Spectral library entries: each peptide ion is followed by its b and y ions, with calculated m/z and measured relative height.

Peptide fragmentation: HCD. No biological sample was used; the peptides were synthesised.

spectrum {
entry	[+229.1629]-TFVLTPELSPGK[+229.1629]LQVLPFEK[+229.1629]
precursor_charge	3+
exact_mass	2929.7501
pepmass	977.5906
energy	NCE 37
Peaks
mz:331.218 ab:23.0 b1
mz:376.276 ab:51.0 y1
mz:478.286 ab:39.0 b2
mz:505.318 ab:12.0 y2
mz:577.355 ab:60.0 b3
mz:652.387 ab:6.0 y3
mz:690.439 ab:51.0 b4
mz:749.440 ab:100.0 y4
mz:780.500 ab:5.0 y9(2+)
mz:791.486 ab:61.0 b5
mz:857.537 ab:50.0 y11(2+)
mz:862.524 ab:30.0 y5
mz:865.019 ab:17.0 b12(2+)
mz:901.053 ab:11.0 y12(2+)
mz:921.561 ab:12.0 b13(2+)
mz:957.595 ab:11.0 y13(2+)
mz:961.592 ab:12.0 y6
mz:985.590 ab:25.0 b14(2+)
mz:1017.582 ab:14.0 b7
mz:1035.124 ab:18.0 b15(2+)
mz:1070.643 ab:41.0 y15(2+)
mz:1089.651 ab:13.0 y7
mz:1091.666 ab:16.0 b16(2+)
mz:1121.167 ab:15.0 y16(2+)
mz:1130.666 ab:9.0 b8
mz:1177.709 ab:12.0 y17(2+)
mz:1202.735 ab:14.0 y8
mz:1217.698 ab:12.0 b9
mz:1227.243 ab:6.0 y18(2+)
mz:1714.067 ab:5.0 y11
}

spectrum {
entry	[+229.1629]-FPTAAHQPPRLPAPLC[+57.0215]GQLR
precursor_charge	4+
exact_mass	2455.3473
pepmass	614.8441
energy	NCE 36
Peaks
mz:175.119 ab:10.0 y1
mz:288.203 ab:2.0 y2
mz:377.239 ab:13.0 b1
mz:422.229 ab:4.0 y7(2+)
mz:427.740 ab:13.0 b6(2+)
mz:444.917 ab:2.0 b10(3+)
mz:473.283 ab:5.0 y4
mz:474.291 ab:2.0 b2
mz:482.612 ab:1.0 b11(3+)
mz:491.769 ab:17.0 b7(2+)
mz:514.963 ab:1.0 b12(3+)
mz:538.642 ab:3.0 b13(3+)
mz:540.295 ab:1.0 b8(2+)
mz:575.339 ab:7.0 b3
mz:580.654 ab:2.0 y15(3+)
mz:633.314 ab:14.0 y5
mz:640.866 ab:2.0 y11(2+)
mz:646.376 ab:24.0 b4
mz:689.393 ab:12.0 y12(2+)
mz:694.046 ab:2.0 y19(3+)
mz:717.413 ab:58.0 b5
mz:723.414 ab:3.0 b11(2+)
mz:737.919 ab:100.0 y13(2+)
mz:746.398 ab:7.0 y6
mz:801.948 ab:23.0 y14(2+)
mz:807.459 ab:10.0 b13(2+)
mz:843.451 ab:11.0 y7
mz:854.472 ab:6.0 b6
mz:870.478 ab:6.0 y15(2+)
mz:905.997 ab:1.0 y16(2+)
mz:914.488 ab:3.0 y8
mz:941.515 ab:2.0 y17(2+)
mz:982.531 ab:4.0 b7
mz:1011.540 ab:9.0 y9
mz:1124.625 ab:4.0 y10
}

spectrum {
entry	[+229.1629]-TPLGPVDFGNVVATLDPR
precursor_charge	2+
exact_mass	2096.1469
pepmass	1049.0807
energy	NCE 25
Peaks
mz:175.119 ab:1.0 y1
mz:272.172 ab:100.0 y2
mz:331.218 ab:12.0 b1
mz:541.355 ab:2.0 b3
mz:598.376 ab:2.0 b4
mz:883.975 ab:6.0 y17(2+)
mz:909.524 ab:5.0 b7
mz:1188.637 ab:2.0 y11
mz:1825.990 ab:2.0 b16
}

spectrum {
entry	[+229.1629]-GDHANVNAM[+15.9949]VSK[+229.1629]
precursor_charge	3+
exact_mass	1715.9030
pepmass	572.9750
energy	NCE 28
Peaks
mz:270.142 ab:6.0 b3(2+)
mz:305.661 ab:8.0 b4(2+)
mz:355.209 ab:12.0 y4(2+)
mz:362.682 ab:68.0 b5(2+)
mz:376.276 ab:18.0 y1
mz:390.728 ab:8.0 y5(2+)
mz:402.219 ab:4.0 b2
mz:412.217 ab:50.0 b6(2+)
mz:447.749 ab:5.0 y6(2+)
mz:463.308 ab:100.0 y2
mz:469.238 ab:73.0 b7(2+)
mz:497.284 ab:2.0 y7(2+)
mz:504.757 ab:90.0 b8(2+)
mz:539.278 ab:9.0 b3
mz:554.305 ab:1.0 y8(2+)
mz:562.376 ab:64.0 y3
mz:578.274 ab:92.0 b9(2+)
mz:610.315 ab:10.0 b4
mz:627.809 ab:24.0 b10(2+)
mz:671.325 ab:3.0 b11(2+)
mz:709.412 ab:26.0 y4
mz:724.358 ab:8.0 b5
mz:780.449 ab:18.0 y5
mz:823.426 ab:13.0 b6
mz:894.492 ab:15.0 y6
mz:937.469 ab:8.0 b7
mz:993.560 ab:2.0 y7
mz:1008.506 ab:4.0 b8
}

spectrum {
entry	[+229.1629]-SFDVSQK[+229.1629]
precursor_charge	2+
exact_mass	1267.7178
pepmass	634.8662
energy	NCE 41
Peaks
mz:317.202 ab:26.0 b1
mz:376.276 ab:21.0 y1
mz:464.271 ab:7.0 b2
mz:504.334 ab:15.0 y2
mz:579.298 ab:100.0 b3
mz:591.366 ab:33.0 y3
mz:678.366 ab:22.0 b4
mz:690.435 ab:27.0 y4
mz:765.398 ab:17.0 b5
mz:805.462 ab:9.0 y5
mz:952.530 ab:10.0 y6
}

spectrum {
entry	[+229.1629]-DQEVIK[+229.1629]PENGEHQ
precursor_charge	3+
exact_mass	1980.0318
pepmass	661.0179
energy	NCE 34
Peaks
mz:147.076 ab:23.0 y1
mz:284.135 ab:42.0 y2
mz:345.197 ab:16.0 b1
mz:413.178 ab:2.0 y3
mz:470.199 ab:4.0 y4
mz:473.256 ab:6.0 b2
mz:584.242 ab:3.0 y5
mz:586.358 ab:100.0 b6(2+)
mz:602.298 ab:20.0 b3
mz:634.884 ab:2.0 b7(2+)
mz:640.843 ab:2.0 y9(2+)
mz:690.378 ab:2.0 y10(2+)
mz:699.406 ab:15.0 b8(2+)
mz:701.367 ab:18.0 b4
mz:756.427 ab:13.0 b9(2+)
mz:784.938 ab:20.0 b10(2+)
mz:810.338 ab:13.0 y7
mz:814.451 ab:11.0 b5
mz:818.928 ab:1.0 y12(2+)
mz:849.459 ab:85.0 b11(2+)
mz:917.989 ab:6.0 b12(2+)
mz:1167.596 ab:1.0 y8
mz:1171.709 ab:2.0 b6
}

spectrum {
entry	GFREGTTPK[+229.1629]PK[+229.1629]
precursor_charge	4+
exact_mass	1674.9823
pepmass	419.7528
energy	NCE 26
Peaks
mz:237.168 ab:32.0 y2(2+)
mz:309.885 ab:5.0 y4(3+)
mz:343.567 ab:2.0 y5(3+)
mz:361.198 ab:6.0 b3
mz:375.182 ab:2.0 b7(2+)
mz:376.276 ab:11.0 y1
mz:415.797 ab:7.0 y3(2+)
mz:464.323 ab:100.0 y4(2+)
mz:473.328 ab:51.0 y2
mz:490.241 ab:2.0 b4
mz:491.305 ab:2.0 y9(3+)
mz:514.847 ab:6.0 y5(2+)
mz:547.262 ab:4.0 b5
mz:602.338 ab:13.0 b9(2+)
mz:648.310 ab:7.0 b6
mz:749.358 ab:7.0 b7
}

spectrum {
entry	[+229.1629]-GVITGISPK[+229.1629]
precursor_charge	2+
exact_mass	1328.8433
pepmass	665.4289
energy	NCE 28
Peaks
mz:287.192 ab:18.0 b1
mz:376.276 ab:11.0 y1
mz:386.260 ab:63.0 b2
mz:473.328 ab:100.0 y2
mz:499.344 ab:58.0 b3
mz:560.361 ab:61.0 y3
mz:600.392 ab:32.0 b4
mz:657.413 ab:29.0 b5
mz:673.445 ab:13.0 y4
mz:730.466 ab:34.0 y5
mz:770.497 ab:41.0 b6
mz:831.514 ab:44.0 y6
mz:857.529 ab:44.0 b7
mz:944.598 ab:28.0 y7
}

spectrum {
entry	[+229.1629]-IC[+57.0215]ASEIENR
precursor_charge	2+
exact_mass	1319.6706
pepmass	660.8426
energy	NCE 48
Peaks
mz:175.119 ab:100.0 y1
mz:266.148 ab:1.0 y4(2+)
mz:289.162 ab:89.0 y2
mz:343.254 ab:60.0 b1
mz:418.204 ab:11.0 y3
mz:503.285 ab:46.0 b2
mz:531.289 ab:19.0 y4
mz:574.322 ab:34.0 b3
mz:660.331 ab:3.0 y5
mz:661.354 ab:38.0 b4
mz:747.363 ab:4.0 y6
mz:790.397 ab:34.0 b5
mz:818.400 ab:4.0 y7
mz:903.481 ab:2.0 b6
mz:978.431 ab:4.0 y8
}